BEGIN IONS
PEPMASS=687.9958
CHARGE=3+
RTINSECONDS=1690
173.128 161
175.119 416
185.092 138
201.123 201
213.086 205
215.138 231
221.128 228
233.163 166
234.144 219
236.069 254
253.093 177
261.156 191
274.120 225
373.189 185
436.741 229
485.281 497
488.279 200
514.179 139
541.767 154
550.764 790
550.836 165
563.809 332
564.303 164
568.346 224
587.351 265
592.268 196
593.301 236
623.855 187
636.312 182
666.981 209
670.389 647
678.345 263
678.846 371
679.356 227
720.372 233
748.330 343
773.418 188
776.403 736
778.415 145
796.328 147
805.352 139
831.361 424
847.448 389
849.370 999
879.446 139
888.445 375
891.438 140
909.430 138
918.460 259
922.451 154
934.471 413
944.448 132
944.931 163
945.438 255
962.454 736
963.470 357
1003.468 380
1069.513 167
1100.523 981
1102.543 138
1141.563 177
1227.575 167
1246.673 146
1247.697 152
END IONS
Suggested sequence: VRFDDDTIPDDGEVGGNLK [90%]
Modifications: none; Formula: C87H136N24O34; Backbone bonds with an ion: 8 of 18; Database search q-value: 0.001; Order taken from the database: V1-D6, G12-E13, G15-K19
Peak identities:
849.370,b7
1100.523,y11
550.764,y11++
962.454,b8
831.361,b7-H2O
1003.468,y10
888.445,y9
748.330,b6
587.351,y6
945.438,b8-NH3
488.279,y5
773.418,y8
541.767,y11-H2O++
514.179,internal PDDGE
944.448,b8-H2O

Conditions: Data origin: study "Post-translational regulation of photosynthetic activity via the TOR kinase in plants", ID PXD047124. The sample under study is from Nicotiana benthamiana. Sample conditions: material: leaf. Peptides were generated by digestion with trypsin. Acquisition details: instrument Q Exactive, fragmentation HCD.